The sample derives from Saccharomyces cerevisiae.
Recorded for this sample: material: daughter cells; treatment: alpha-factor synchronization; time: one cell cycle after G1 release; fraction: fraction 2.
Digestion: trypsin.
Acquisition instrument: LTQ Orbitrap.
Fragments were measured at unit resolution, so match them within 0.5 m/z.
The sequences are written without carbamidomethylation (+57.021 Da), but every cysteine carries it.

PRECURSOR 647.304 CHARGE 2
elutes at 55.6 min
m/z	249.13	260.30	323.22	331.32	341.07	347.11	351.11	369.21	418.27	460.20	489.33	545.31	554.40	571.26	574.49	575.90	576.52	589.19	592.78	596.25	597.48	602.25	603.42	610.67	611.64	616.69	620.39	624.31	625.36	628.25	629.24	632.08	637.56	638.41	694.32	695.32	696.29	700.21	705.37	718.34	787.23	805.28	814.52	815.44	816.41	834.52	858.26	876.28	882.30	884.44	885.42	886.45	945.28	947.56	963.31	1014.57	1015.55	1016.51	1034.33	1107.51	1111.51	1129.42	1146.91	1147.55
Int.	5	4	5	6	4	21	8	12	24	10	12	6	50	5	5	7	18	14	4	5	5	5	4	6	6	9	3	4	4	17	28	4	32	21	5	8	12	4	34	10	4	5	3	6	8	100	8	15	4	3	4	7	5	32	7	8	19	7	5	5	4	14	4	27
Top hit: ADCIEESASALK
Match probability: 99%
Modified residues: only the fixed ones
Molecular formula: C52H88N14O22S
Intensity explained: 60%
Bonds covered: 10 of 11
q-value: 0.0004
From protein: Probable GTPase-activating protein GYL1 (GYL1, Q04322)
Residues: 131-142
Protein's organism: Saccharomyces cerevisiae
Order not fixed by the main ion series: A1-D2
Fragment matches:
260.30  y2+
331.32  y3+
347.11  b3+
418.27  y4+
460.20  b4+
489.33  y5+
554.40  y10++
571.26  b5-H2O+
576.52  y6+
589.19  b5+
700.21  b6-H2O+
705.37  y7+
718.34  b6+
787.23  b7-H2O+
805.28  b7+
816.41  y8-H2O+
834.52  y8+
858.26  b8-H2O+
876.28  b8+
945.28  b9-H2O+
947.56  y9+
963.31  b9+
1034.33  b10+
1107.51  y10+
1129.42  b11-H2O+
1147.55  b11+